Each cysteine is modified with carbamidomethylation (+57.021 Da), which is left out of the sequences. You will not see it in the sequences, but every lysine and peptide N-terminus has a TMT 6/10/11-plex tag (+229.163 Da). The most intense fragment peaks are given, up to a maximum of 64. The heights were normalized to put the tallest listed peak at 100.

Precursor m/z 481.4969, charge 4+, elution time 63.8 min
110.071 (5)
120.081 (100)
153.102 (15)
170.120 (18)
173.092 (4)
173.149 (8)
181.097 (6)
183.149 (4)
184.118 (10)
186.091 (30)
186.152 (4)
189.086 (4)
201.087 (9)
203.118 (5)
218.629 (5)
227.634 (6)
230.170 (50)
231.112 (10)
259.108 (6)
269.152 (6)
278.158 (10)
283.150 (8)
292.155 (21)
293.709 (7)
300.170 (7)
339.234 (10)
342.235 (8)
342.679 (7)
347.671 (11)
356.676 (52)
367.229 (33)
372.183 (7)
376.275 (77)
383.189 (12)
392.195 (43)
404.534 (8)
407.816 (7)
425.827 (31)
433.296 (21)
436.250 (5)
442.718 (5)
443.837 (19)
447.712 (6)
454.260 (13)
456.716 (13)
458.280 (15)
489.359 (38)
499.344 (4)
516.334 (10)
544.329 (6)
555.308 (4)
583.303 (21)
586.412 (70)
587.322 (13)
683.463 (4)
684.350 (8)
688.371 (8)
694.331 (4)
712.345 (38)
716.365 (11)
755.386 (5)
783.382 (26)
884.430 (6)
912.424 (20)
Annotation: 376.275 y1, 489.359 y2, 586.412 y3, 293.709 y3(2+), 683.463 y4, 342.235 y4(2+), 367.229 b1, 184.118 b1(2+), 454.260 b2, 227.634 b2(2+), 583.303 b3, 292.155 b3(2+), 712.345 b4, 356.676 b4(2+), 783.382 b5, 392.195 b5(2+), 912.424 b6, 456.716 b6(2+), 436.250 b2-H2O, 218.629 b2-H2O(2+), 283.150 b3-H2O(2+), 694.331 b4-H2O, 347.671 b4-H2O(2+), 383.189 b5-H2O(2+), 447.712 b6-H2O(2+), 339.234 a1, 555.308 a3, 684.350 a4, 755.386 a5, 884.430 a6, 173.092 internal EA-CO, 201.087 internal EA, 110.071 imm(H), 120.081 imm(F), 230.170 cleaved tag
Peptide candidates:
1. HSEEAEFT(ph)PPLK (very strong, 99%)
PTMs: phosphorylation on T8
Bond coverage: 10 of 11
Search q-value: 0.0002
Taxon: Homo sapiens
Observed mass: 1921.958 Da

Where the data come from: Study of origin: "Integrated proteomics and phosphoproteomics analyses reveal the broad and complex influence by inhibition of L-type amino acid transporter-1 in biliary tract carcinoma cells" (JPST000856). organism=Homo sapiens. The sample: strain: HuCCT1; material: biliary tract cancer cells; extract: IMAC phosphopeptide enrichment. Protein digestion was performed with trypsin. Instrument used: Q Exactive.